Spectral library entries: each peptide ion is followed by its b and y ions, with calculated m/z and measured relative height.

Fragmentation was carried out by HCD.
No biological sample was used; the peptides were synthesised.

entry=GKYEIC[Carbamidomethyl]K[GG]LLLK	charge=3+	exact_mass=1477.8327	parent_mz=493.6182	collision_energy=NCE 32
> 147.113	100 y1
> 186.124	67 b2
> 260.197	88 y2
> 349.187	20 b3
> 373.281	45 y3
> 444.770	13 y6^2
> 478.230	62 b4
> 486.365	70 y4
> 501.312	7 y7^2
> 553.787	5 b8^2
> 591.314	50 b5
> 647.365	7 y9^2
> 711.413	11 y10^2
> 728.503	46 y5
> 751.344	20 b6
> 888.534	49 y6
> 993.482	8 b7
> 1001.618	28 y7
> 1106.566	13 b8
> 1130.660	8 y8
> 1219.650	5 b9

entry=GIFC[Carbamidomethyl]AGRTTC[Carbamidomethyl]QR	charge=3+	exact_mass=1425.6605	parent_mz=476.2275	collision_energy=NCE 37
> 171.113	16 b2
> 175.119	63 y1
> 303.178	14 y2
> 439.717	11 y7^2
> 463.208	7 y3
> 475.235	52 y8^2
> 555.251	82 y9^2
> 564.256	11 y4
> 628.785	100 y10^2
> 665.304	19 y5

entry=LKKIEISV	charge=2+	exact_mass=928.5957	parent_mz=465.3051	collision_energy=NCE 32
> 118.086	41 y1
> 205.118	100 y2
> 242.186	17 b2
> 306.708	3 b5^2
> 318.202	4 y3
> 363.250	6 b6^2
> 370.281	10 b3
> 406.766	12 b7^2
> 408.763	6 y7^2
> 447.245	2 y4
> 483.365	10 b4
> 612.408	29 b5
> 688.424	22 y6
> 725.492	16 b6
> 812.524	8 b7
> 816.519	13 y7

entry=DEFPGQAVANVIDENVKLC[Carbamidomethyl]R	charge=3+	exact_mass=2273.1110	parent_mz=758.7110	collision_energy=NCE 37
> 175.119	67 y1
> 245.077	100 b2
> 335.150	19 y2
> 392.145	3 b3
> 448.234	31 y3
> 459.745	5 y7^2
> 517.258	9 y8^2
> 573.800	12 y9^2
> 576.329	31 y4
> 623.335	12 y10^2
> 675.397	15 y5
> 680.356	12 y11^2
> 715.875	9 y12^2
> 765.409	7 y13^2
> 789.440	25 y6
> 800.927	7 y14^2
> 918.483	40 y7
> 941.994	5 y17^2
> 1015.528	7 y18^2
> 1033.510	67 y8
> 1146.594	66 y9
> 1245.662	28 y10
> 1359.705	22 y11
> 1430.742	38 y12
> 1529.810	8 y13

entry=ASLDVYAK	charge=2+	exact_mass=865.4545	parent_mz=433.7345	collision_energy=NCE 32
> 147.113	4 y1
> 159.076	58 b2
> 218.150	6 y2
> 381.213	62 y3
> 387.187	13 b4
> 480.282	38 y4
> 486.256	9 b5
> 595.309	100 y5
> 708.393	36 y6
> 795.425	28 y7

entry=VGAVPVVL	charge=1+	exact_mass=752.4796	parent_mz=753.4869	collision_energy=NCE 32
> 157.097	7 b2
> 228.134	59 b3
> 231.170	39 y2
> 327.203	19 b4
> 330.239	5 y3
> 424.255	25 b5
> 427.292	100 y4
> 523.324	29 b6
> 526.360	5 y5
> 622.392	5 b7

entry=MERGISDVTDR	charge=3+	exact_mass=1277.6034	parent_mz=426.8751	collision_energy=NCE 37
> 175.119	99 y1
> 196.100	1 y3^2
> 237.610	4 b4^2
> 261.090	5 b2
> 290.146	20 y2
> 391.194	100 y3
> 417.191	11 b3
> 474.213	22 b4
> 490.262	54 y4
> 509.767	7 y9^2
> 574.289	10 y10^2
> 587.297	12 b5
> 605.289	27 y5
> 674.329	8 b6
> 692.321	19 y6
> 789.356	60 b7
> 862.427	4 y8

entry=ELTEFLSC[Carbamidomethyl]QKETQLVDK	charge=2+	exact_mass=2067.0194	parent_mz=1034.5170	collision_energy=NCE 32
> 147.113	48 y1
> 243.134	35 b2
> 262.140	97 y2
> 344.182	37 b3
> 361.208	40 y3
> 473.224	22 b4
> 474.292	25 y4
> 620.293	33 b5
> 668.332	23 y11^2
> 703.398	48 y6
> 733.377	22 b6
> 798.409	30 y13^2
> 832.441	32 y7
> 854.417	12 b14^2
> 862.930	13 y14^2
> 913.454	23 y15^2
> 960.536	28 y8
> 969.996	17 y16^2
> 1108.498	12 b9
> 1248.625	35 y10
> 1335.657	100 y11
> 1365.635	17 b11
> 1448.741	48 y12
> 1466.683	17 b12
> 1595.810	25 y13
> 1724.852	13 y14

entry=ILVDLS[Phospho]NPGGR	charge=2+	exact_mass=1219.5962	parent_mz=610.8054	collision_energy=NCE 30
> 175.119	10 y1
> 227.175	100 b2
> 326.244	5 b3
> 386.215	31 y4
> 441.271	15 b4
> 497.721	13 y9^2
> 500.258	14 y5
> 554.263	11 y10^2
> 667.256	20 y6
> 780.340	9 y7
> 895.367	47 y8
> 994.435	49 y9
> 1107.519	8 y10

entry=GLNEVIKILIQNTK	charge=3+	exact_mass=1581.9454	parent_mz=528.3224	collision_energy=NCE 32
> 147.113	8 y1
> 171.113	34 b2
> 248.160	9 y2
> 285.156	8 b3
> 302.177	3 y5^2
> 358.719	1 y6^2
> 362.203	19 y3
> 377.727	2 b7^2
> 414.198	7 b4
> 479.308	27 y8^2
> 490.262	35 y4
> 513.267	10 b5
> 535.850	21 y9^2
> 585.384	23 y10^2
> 603.346	71 y5
> 626.351	10 b6
> 649.906	26 y11^2
> 706.927	100 y12^2
> 716.430	59 y6
> 754.446	4 b7
> 829.514	48 y7
> 867.530	16 b8
> 957.609	30 y8
> 980.614	3 b9
> 1070.693	16 y9
> 1169.762	4 y10